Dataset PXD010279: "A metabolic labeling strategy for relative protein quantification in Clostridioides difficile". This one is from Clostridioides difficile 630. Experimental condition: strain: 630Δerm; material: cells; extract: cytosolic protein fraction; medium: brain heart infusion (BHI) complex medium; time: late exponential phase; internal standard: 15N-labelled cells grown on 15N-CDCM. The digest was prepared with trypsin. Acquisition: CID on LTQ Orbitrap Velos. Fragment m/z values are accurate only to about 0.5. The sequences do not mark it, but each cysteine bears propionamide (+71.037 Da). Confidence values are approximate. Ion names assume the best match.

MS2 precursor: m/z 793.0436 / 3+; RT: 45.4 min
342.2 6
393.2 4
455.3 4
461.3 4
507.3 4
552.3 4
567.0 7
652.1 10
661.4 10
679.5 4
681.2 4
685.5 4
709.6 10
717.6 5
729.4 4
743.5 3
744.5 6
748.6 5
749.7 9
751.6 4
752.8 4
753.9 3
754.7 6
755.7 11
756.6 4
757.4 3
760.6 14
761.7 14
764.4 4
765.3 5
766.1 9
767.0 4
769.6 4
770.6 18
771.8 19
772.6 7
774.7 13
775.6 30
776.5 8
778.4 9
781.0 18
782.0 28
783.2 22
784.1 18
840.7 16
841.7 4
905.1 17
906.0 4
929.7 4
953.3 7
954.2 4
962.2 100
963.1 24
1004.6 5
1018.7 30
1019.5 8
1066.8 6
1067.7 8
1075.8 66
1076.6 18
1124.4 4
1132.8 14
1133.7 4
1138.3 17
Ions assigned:
m/z 461.3: y4
m/z 661.4: y6 +SI
m/z 760.6: y7 +V
m/z 1004.6: y9 +DE
m/z 652.1: y12++ +GIK
m/z 709.6: y13++ +N[+0.9840]
m/z 783.2: y14++ +M[+15.9949]
m/z 840.7: y15++ +D
m/z 905.1: y16++ +E
m/z 962.2: y17++ +N
m/z 1018.7: y18++ +I
m/z 755.7: y20+++ +NN
m/z 455.3: b4
m/z 1075.8: y19++ or b9
m/z 1132.8: y10 or y20++
Peptide call: INNINEDM[+15.9949]N[+0.9840]GIKDEVSIANEK (prob. 0.65)
Observed mass: 2376.109 Da